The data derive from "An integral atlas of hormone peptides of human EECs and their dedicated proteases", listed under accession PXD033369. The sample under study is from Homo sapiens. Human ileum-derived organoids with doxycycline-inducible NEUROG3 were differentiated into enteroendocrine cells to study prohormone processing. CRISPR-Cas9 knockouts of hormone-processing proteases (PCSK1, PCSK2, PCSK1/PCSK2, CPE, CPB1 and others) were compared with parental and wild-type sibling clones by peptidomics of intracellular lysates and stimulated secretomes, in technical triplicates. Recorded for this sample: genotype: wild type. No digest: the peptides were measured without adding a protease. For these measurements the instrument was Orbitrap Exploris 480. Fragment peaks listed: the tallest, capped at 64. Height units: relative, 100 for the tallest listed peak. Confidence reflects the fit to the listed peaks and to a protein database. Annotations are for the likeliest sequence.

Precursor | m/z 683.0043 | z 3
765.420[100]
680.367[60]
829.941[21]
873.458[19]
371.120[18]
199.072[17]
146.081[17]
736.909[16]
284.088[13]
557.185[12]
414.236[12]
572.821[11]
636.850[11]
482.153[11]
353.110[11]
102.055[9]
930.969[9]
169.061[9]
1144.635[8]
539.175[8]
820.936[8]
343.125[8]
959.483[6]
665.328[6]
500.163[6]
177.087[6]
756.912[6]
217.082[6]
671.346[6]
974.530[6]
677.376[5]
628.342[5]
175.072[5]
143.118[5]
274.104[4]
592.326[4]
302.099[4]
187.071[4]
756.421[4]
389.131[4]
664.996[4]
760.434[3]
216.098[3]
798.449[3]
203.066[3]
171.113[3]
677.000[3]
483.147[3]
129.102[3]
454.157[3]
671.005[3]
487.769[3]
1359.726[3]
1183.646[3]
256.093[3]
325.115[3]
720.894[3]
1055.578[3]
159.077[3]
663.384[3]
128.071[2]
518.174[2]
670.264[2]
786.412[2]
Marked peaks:
* 177.087 = y(2) +SA
* 760.434 = y(7)
* 974.530 = y(9) +VD
* 487.769 = y(9)²⁺
* 1144.635 = y(11) +GL
* 572.821 = y(11)²⁺
* 636.850 = y(12)²⁺ +Q
* 1359.726 = y(13) +S
* 680.367 = y(13)²⁺
* 736.909 = y(14)²⁺ +L
* 765.420 = y(15)²⁺ +G
* 829.941 = y(16)²⁺ +E
* 873.458 = y(17)²⁺ +S
* 930.969 = y(18)²⁺ +D
* 959.483 = y(19)²⁺ +G
* 187.071 = b(2) +EG
* 302.099 = b(3) +D
* 389.131 = b(4) +S
* 518.174 = b(5) +E
* 628.342 = y(12)-NH3²⁺
* 756.421 = y(15)-H2O²⁺
* 756.912 = y(15)-NH3²⁺
* 820.936 = y(16)-H2O²⁺
* 169.061 = b(2)-H2O
* 284.088 = b(3)-H2O
* 371.120 = b(4)-H2O
* 500.163 = b(5)-H2O
* 557.185 = b(6)-H2O
* 670.264 = b(7)-H2O
* 102.055 = a(1)
* 159.077 = a(2)
* 274.104 = a(3)
* 677.000 = precursor-H2O³⁺
* 143.118 = int GL-CO
* 171.113 = int GL
* 175.072 = int DS-CO
* 199.072 = int SE-H2O
* 203.066 = int DS
* 216.098 = int SQ
* 217.082 = int SE
Rank 1: EGDSEGLSQGLVDREKGLSA
Probability: 99%
Modifications: none
Error: +2.2 ppm
Backbone bonds with an ion: 12 of 19
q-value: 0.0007
From protein: Chromogranin-A (CHGA, P10645)
Residues the ladder does not order: G10-L11, V12-D13, R14-L18, S19-A20